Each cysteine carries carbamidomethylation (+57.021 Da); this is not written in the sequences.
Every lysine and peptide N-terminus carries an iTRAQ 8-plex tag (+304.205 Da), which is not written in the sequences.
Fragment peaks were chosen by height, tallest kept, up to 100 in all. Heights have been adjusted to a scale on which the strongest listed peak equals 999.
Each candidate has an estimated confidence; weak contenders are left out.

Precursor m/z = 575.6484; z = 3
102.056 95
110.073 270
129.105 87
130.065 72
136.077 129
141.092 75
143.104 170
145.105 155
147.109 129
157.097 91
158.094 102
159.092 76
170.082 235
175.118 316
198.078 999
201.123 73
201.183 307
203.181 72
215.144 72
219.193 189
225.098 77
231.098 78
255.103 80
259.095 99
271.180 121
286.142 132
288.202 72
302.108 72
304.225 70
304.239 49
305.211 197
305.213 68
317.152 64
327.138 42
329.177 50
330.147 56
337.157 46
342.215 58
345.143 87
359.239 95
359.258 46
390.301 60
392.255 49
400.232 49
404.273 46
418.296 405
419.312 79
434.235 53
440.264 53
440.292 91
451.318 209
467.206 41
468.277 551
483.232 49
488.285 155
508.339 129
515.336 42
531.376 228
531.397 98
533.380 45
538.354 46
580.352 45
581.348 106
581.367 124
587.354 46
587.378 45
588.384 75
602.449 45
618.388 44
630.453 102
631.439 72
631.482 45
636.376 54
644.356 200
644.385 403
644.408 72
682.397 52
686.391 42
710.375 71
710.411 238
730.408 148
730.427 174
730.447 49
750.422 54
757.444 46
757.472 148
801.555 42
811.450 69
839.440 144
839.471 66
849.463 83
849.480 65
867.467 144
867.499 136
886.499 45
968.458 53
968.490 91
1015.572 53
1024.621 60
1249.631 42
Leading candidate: YLEEELGVEALR (0.99)
Chemical formula: C70[13C]7H125N18[15N]O25
Mass error: -3.8 ppm
Explained intensity: 28%
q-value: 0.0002
Protein: D-lactate dehydrogenase (cytochrome) (Ahy_A06g026916, A0A445CM21)
Measured neutral mass: 1723.923 Da
Stretches of unproven order: none
Labelled peaks:
468.277 → b1
644.385 → y6
175.118 → y1
710.411 → b3
488.285 → y4
839.440 → b4
286.142 → int. GVE
136.077 → immonium Y
581.367 → b2
271.180 → y2-NH3
158.094 → y1-NH3
359.239 → y3
102.056 → immonium E
968.490 → b5
288.202 → y2
811.450 → a4
305.213 → intact tag
342.215 → y3-NH3
682.397 → a3
587.354 → y5
757.444 → y7
886.499 → y8

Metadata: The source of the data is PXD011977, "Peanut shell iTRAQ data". The biological source of the sample is Arachis hypogaea. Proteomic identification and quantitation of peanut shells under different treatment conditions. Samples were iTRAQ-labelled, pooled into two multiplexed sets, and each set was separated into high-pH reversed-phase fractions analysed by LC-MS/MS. Sample details: run type: fraction series; material: shell; extract: high-pH reversed-phase peptide fraction; itraq channels: mixed treatment conditions. The protein sample was treated with trypsin for digestion. The mass spectrometer was TripleTOF 5600.